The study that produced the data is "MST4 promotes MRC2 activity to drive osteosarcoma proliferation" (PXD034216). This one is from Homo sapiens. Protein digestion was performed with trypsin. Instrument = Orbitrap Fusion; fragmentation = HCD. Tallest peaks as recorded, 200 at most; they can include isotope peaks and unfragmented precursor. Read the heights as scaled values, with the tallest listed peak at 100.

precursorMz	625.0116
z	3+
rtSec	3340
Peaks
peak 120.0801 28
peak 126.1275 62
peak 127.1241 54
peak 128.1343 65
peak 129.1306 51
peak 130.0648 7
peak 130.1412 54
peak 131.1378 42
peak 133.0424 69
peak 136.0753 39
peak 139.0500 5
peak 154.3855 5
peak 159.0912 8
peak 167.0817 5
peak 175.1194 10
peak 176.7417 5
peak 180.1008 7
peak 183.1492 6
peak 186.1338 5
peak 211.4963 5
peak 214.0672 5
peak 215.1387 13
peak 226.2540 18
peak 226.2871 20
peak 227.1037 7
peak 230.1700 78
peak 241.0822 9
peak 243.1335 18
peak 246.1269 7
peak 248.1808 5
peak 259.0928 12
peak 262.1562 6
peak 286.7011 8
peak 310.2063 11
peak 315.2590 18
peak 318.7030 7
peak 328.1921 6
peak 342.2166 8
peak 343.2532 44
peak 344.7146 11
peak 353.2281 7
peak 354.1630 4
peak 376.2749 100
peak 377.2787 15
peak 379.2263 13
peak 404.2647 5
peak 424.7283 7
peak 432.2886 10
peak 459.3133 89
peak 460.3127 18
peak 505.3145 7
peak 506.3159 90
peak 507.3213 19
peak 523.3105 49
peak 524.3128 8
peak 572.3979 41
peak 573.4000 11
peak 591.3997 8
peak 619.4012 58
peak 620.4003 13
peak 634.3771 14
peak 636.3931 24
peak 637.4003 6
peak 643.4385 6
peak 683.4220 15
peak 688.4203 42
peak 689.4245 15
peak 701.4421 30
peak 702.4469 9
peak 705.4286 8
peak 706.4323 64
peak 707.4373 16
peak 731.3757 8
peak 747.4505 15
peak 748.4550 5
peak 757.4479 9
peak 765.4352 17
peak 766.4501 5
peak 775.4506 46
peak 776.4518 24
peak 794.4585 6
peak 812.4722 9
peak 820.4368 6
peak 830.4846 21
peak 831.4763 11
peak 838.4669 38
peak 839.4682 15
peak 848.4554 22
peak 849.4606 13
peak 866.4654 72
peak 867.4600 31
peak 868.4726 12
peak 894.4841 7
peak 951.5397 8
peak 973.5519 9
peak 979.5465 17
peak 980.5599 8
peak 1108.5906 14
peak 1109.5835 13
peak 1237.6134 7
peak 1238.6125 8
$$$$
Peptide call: (tmt)-IYLSC(cam)LEELM(ox)K(tmt)
Confidence: very high
Mods: a TMT 6/10/11-plex tag on the N-terminus, carbamidomethylation on C5, oxidation on M10 and a TMT 6/10/11-plex tag on K11
Elemental formula: C78[13C]8H143N15[15N]2O24S2
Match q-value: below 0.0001
Source protein: Pachytene checkpoint protein 2 homolog (TRIP13, Q15645)
Protein positions: 330-340
Protein's organism: Homo sapiens
Order not fixed by the main ion series: none
Ions assigned: reporter ion 126.1275 | reporter ion 127.1241 | reporter ion 128.1343 | reporter ion 129.1306 | reporter ion 130.1412 | reporter ion 131.1378 | Imm-C(cam) 133.0424 | Imm-Y 136.0753 | int(LE-28) 215.1387 | cleaved tag 230.1700 | int(EE-18) 241.0822 | int(LE) 243.1335 | int(EE) 259.0928 | y2^2+ 262.1562 | y3-64^2+ 286.7011 | a1 315.2590 | y3^2+ 318.7030 | b1 343.2532 | y1 376.2749 | y1 isotope 377.2787 | y2-64 459.3133 | y2-64 isotope 460.3127 | b2 506.3159 | b2 isotope 507.3213 | y2 523.3105 | y2 isotope 524.3128 | y3-64 572.3979 | y3-64 isotope 573.4000 | a3 591.3997 | b3 619.4012 | b3 isotope 620.4003 | y3 636.3931 | y3 isotope 637.4003 | b4-18 688.4203 | b4-18 isotope 689.4245 | y4-64 701.4421 | y4-64 isotope 702.4469 | b4 706.4323 | b4 isotope 707.4373 | y4 765.4352 | y5-64 830.4846 | a5 838.4669 | a5 isotope 839.4682 | b5-18 848.4554 | b5-18 isotope 849.4606 | b5 866.4654 | y5 894.4841 | b6 979.5465 | b7 1108.5906